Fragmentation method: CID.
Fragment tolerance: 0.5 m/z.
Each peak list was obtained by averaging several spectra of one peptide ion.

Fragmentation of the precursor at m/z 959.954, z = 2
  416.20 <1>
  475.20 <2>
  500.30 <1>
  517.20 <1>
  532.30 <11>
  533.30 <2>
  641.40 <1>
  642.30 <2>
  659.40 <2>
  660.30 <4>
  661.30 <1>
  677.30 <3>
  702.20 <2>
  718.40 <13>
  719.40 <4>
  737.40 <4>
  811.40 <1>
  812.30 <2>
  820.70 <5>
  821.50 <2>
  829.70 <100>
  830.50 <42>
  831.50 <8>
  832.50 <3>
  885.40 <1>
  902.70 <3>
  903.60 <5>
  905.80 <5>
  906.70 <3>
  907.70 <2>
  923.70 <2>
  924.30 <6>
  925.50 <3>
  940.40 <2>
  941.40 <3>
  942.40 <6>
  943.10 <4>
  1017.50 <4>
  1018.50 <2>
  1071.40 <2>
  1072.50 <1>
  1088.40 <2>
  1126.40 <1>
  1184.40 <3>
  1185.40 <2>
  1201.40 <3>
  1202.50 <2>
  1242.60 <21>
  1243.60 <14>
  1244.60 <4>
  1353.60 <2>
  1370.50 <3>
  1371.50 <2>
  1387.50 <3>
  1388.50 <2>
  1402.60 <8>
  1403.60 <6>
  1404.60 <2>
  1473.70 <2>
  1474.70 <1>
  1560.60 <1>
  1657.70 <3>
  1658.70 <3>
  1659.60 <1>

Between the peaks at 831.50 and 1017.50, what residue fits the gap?
The match is tryptophan (W): gap 186.00, residue mass 186.08.

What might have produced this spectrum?
#1 NFPSAC[+57.0215]PQWLWGSNVR	99%

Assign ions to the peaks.
829.70 -> y14^2+; 1242.60 -> y10; 1243.60 -> y10 iso1; 718.40 -> y6; 532.30 -> y5; 1402.60 -> y11; 831.50 -> y7; 1403.60 -> y11 iso1; 719.40 -> y6 iso1; 660.30 -> b6-17; 737.40 -> y12^2+; 1017.50 -> y8; 677.30 -> b6; 1387.50 -> b11; 1657.70 -> y14; 832.50 -> y7 iso1; 1658.70 -> y14 iso1; 1388.50 -> b11 iso1; 533.30 -> y5 iso1; 1018.50 -> y8 iso1; 661.30 -> b6-17 iso1

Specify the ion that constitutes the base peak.
It is y14^2+ at m/z 829.70: the last 14 residues (PSACPQWLWGSNVR), charge 2+.

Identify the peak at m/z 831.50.
The signal at m/z 831.50 is annotated y7: the last 7 residues (LWGSNVR), charge 1+.

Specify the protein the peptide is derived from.
Cytochrome P450 4A12 (Cyp4a12, P24464), residues 79 to 94.

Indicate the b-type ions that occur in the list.
b6 and b11.